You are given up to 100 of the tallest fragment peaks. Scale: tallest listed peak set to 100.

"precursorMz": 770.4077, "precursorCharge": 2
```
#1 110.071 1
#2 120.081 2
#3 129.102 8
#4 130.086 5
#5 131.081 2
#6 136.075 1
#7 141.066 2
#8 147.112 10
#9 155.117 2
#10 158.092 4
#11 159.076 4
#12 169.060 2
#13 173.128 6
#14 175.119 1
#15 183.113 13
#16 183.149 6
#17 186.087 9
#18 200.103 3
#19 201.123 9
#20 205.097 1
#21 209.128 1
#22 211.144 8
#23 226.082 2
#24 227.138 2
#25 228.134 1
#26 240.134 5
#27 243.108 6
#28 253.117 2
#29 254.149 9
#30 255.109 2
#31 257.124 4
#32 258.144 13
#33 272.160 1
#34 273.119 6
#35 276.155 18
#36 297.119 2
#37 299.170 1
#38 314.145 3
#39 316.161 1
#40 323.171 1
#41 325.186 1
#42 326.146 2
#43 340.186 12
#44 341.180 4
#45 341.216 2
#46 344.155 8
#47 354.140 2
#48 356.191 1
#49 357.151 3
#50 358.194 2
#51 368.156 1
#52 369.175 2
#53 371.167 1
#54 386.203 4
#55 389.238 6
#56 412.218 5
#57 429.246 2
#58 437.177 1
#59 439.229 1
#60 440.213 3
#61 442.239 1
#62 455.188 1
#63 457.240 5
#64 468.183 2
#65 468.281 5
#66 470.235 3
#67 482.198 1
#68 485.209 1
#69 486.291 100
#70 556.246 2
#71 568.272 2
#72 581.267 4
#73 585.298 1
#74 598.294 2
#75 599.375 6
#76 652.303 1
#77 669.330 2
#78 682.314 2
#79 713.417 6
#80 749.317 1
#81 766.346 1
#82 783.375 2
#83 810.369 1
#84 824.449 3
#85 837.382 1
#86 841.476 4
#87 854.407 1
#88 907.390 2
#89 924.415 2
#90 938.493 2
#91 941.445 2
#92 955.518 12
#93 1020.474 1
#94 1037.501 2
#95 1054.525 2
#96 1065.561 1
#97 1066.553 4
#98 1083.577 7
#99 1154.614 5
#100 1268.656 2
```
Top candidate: LSANAQNQNIPLEK
Conf.: 0.99
Modified residues: none
Elemental formula: C65H110N20O23
Monoisotopic mass: 1538.8053 Da
Precursor error: -2.9 ppm
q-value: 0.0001
Protein's organism: Acetivibrio thermocellus
Observed mass: 1538.801 Da
What each peak is: 486.291 [y4] | 276.155 [y2] | 258.144 [y2-H2O] | 183.113 [b2-H2O] | 340.186 [internal PLE] | 955.518 [y8] | 147.112 [y1] | 186.087 [internal AN] | 254.149 [b3-H2O] | 201.123 [b2] | 211.144 [internal IP] | 129.102 [y1-H2O] | 344.155 [internal SANA] | 1083.577 [y9] | 173.128 [a2] | 713.417 [y6] | 389.238 [y3] | 183.149 [internal IP-CO] | 243.108 [internal QN] | 599.375 [y5] | 273.119 [internal SAN] | 1154.614 [y10] | 468.281 [y4-H2O] | 130.086 [y1-NH3] | 457.240 [b5] | 386.203 [b4] | 257.124 [internal ANA] | 841.476 [y7] | 159.076 [internal SA] | 158.092 [internal AN-CO] | 1066.553 [y9-NH3] | 357.151 [internal NQN] | 470.235 [internal NQNI] | 440.213 [b5-NH3] | 824.449 [y7-NH3] | 314.145 [internal NAQ] | 200.103 [internal AQ] | 141.066 [internal SA-H2O] | 568.272 [b6-NH3] | 369.175 [b4-NH3] | 1037.501 [b10-NH3] | 941.445 [b9] | 924.415 [b9-NH3] | 938.493 [y8-NH3] | 1268.656 [y11] | 1054.525 [b10] | 682.314 [b7-NH3] | 429.246 [a5] | 131.081 [internal SA-CO] | 255.109 [internal SAN-H2O] | 810.369 [b8-NH3] | 272.160 [b3] | 228.134 [internal NI] | 585.298 [b6] | 485.209 [internal QNQN] | 356.191 [internal QNI] | 439.229 [b5-H2O] | 325.186 [internal NIP] | 371.167 [internal QNQ] | 1065.561 [y9-H2O]

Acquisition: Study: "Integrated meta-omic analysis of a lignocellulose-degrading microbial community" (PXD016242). The digesting enzyme was trypsin. Peptides were fragmented with HCD and the spectra were recorded on Q Exactive.